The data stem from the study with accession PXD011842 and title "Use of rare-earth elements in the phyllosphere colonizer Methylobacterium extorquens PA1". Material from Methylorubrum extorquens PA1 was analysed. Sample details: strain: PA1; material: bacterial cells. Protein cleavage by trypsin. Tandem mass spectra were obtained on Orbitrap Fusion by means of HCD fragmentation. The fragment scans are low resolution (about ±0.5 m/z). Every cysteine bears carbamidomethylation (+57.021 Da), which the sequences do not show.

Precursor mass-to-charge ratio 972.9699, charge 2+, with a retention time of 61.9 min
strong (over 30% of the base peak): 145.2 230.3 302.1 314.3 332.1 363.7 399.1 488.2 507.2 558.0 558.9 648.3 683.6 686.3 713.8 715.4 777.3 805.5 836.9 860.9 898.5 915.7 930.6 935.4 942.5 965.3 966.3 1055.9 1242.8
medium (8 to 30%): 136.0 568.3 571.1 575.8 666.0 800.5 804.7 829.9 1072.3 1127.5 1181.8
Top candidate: GESPFSVDANLLHASSEGK
ID confidence: possible
Identified fragments: y5 507.2, b7-H2O 686.3, y7 715.4, y10 1055.9